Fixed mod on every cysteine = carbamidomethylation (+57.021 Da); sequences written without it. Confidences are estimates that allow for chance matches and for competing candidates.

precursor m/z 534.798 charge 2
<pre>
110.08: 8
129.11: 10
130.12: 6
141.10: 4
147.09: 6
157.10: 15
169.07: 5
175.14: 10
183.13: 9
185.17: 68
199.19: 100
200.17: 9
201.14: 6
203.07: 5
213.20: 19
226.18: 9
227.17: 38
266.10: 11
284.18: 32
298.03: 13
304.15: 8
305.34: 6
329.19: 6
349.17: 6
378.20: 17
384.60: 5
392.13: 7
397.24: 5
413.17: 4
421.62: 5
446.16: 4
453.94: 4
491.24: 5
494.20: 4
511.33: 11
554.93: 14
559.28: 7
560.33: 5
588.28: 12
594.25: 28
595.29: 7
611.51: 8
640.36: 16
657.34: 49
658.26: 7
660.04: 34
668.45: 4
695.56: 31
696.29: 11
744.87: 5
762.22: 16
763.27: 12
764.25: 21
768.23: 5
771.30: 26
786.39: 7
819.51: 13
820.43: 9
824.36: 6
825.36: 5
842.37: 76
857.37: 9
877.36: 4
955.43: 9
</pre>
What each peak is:
| m/z | ion |
|---|---|
| 147.09 | y1 |
| 284.18 | y2 |
| 397.24 | y3 |
| 511.33 | y4 |
| 640.36 | y5 |
| 771.30 | y6 |
| 842.37 | y7 |
| 955.43 | y8 |
| 227.17 | b2 |
| 129.11 | y1-18 |
| 266.10 | y2-18 |
| 494.20 | y4-17 |
| 824.36 | y7-18 |
| 199.19 | a2 |
| 110.08 | Imm-H |
Peptide candidates: {"LLAMENIHK": "99%"}
Modifications: none | Calculated monoisotopic mass: 1067.5798 Da | Cleavages seen: 8 of 8 | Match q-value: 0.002

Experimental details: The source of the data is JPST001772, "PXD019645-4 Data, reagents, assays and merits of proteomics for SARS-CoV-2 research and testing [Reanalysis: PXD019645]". Spectral libraries for DIA and PRM assays of viral proteins were also generated. The digestion used trypsin. Acquisition was done on Orbitrap Fusion Lumos. The fragment scans are low resolution (about ±0.5 m/z).